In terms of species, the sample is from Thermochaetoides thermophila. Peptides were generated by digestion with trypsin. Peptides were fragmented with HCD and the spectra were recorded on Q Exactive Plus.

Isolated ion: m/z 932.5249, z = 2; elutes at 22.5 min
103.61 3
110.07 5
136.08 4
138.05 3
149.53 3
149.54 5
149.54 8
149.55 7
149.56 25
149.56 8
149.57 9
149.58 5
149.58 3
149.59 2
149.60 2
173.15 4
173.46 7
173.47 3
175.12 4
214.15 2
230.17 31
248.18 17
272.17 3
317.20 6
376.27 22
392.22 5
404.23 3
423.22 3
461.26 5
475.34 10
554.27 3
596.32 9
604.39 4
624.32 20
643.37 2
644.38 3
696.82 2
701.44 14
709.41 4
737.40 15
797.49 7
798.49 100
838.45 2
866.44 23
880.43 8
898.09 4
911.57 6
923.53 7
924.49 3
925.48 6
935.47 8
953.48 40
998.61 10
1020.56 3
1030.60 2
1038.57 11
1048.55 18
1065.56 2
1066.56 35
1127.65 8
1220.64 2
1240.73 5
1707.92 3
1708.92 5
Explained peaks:
Y immonium: 136.08
tag ion: 230.17
b1+: 317.20
y1+: 376.27
b2+: 404.23
internal-PPEV: 423.22
b3+: 461.26
y2+: 475.34
a4+: 596.32
y3+: 604.39
b4+: 624.32
y4+: 701.44
a5+: 709.41
b5+: 737.40
y5+: 798.49
a6+: 838.45
b6+: 866.44
y6+: 911.57
a7+: 925.48
b7-H2O+: 935.47
b7+: 953.48
y7+: 998.61
a8+: 1038.57
b8-H2O+: 1048.55
b8+: 1066.56
y8+: 1127.65
y9+: 1240.73
Sequence: [TMT6plex]-SSGYIESLPPEVK[TMT6plex] (high, 99%)
PTMs: a TMT 6/10/11-plex tag on the N-terminus and a TMT 6/10/11-plex tag on K13 | Formula: C79[13C]8H140N16[15N]2O26 | Mass error: -2.3 ppm | Explained intensity: 69% | Cleavages seen: 12 of 12 | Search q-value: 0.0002 | Protein: Putative nucleosome assembly protein (CTHT_0028090, G0S7G8) | Stretches of unproven order: none